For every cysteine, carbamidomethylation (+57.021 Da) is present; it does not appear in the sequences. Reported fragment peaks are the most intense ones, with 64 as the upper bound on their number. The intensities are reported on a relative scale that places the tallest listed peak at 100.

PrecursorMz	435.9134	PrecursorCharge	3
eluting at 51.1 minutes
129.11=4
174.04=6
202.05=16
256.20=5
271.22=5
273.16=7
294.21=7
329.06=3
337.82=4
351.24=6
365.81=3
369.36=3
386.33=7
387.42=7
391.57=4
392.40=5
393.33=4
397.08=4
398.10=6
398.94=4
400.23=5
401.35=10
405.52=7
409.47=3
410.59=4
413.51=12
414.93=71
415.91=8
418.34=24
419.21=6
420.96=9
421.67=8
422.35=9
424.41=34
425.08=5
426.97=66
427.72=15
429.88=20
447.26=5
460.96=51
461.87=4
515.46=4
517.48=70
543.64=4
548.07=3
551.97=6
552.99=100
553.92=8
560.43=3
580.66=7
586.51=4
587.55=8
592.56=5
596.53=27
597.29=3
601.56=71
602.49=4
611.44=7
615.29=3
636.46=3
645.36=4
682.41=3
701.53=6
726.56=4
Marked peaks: 447.26 [y4], 560.43 [y5 +I], 460.96 [y8++ +FVN], 517.48 [y9++ +I], 552.99 [y10++ +A], 596.53 [y11++ +S], 202.05 [b2 +NS], 273.16 [b3 +A], 386.33 [b4 +I]
Ranked matches:
1. NSAIFVNISRGK, confident, 99%
Chemical formula: C57H96N18O17; Error: -1.3 ppm; Share of listed intensity explained: 34%; Backbone bonds with an ion: 6 of 11; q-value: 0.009; Protein: Probable 2-ketogluconate reductase (yvcT, O32264); Organism: Bacillus subtilis; Observed mass: 1304.718 Da; Stretches of unproven order: F5-N7, S9-K12

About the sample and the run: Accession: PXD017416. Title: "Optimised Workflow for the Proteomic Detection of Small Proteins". This one is from Bacillus subtilis subsp. subtilis str. 168. Sample conditions: strain: 168 trp+; material: cells; extract: Lys-C digest; method: LTQ Orbitrap Elite, CID. Dissociation method: CID. The fragment scans are low resolution (about ±0.5 m/z).